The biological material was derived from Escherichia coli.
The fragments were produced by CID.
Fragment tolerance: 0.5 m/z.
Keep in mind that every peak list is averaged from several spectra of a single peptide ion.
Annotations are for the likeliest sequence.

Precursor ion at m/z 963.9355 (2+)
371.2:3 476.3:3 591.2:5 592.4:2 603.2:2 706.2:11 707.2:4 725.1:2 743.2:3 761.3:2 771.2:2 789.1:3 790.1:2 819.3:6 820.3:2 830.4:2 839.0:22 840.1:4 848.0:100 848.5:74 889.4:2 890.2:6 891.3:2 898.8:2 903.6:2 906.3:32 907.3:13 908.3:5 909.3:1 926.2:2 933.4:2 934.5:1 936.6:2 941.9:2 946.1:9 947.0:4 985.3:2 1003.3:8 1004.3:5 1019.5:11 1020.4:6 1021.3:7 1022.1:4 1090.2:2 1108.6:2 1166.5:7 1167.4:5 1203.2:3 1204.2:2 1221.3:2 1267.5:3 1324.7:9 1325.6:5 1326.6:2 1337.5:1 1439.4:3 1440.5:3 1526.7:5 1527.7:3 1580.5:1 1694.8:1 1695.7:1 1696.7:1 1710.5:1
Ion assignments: 476.3 is y4; 591.2 is y5; 706.2 is y6; 819.3 is y7; 906.3 is y8; 1019.5 is y9; 1166.5 is y10; 1267.5 is y11; 1324.7 is y12; 1526.7 is y14; 848.0 is y16^2; 603.2 is b6; 761.3 is b8; 908.3 is b9; 1021.3 is b10; 839.0 is y16-H2O^2; 743.2 is b8-H2O; 1003.3 is b10-H2O; 707.2 is y6 M+1; 820.3 is y7 M+1; 907.3 is y8 M+1; 909.3 is b9 M+1; 1004.3 is b10-H2O M+1; 1020.4 is y9 M+1; 1167.4 is y10 M+1; 1325.6 is y12 M+1; 1527.7 is y14 M+1
Peptide candidates:
#1 MTPASDGTFISIDDEEAK	0.99
Theoretical neutral mass: 1925.8564 Da
Intensity explained: 63%
From protein: NADH-quinone oxidoreductase subunit G (nuoG, P33602)
Species: Escherichia coli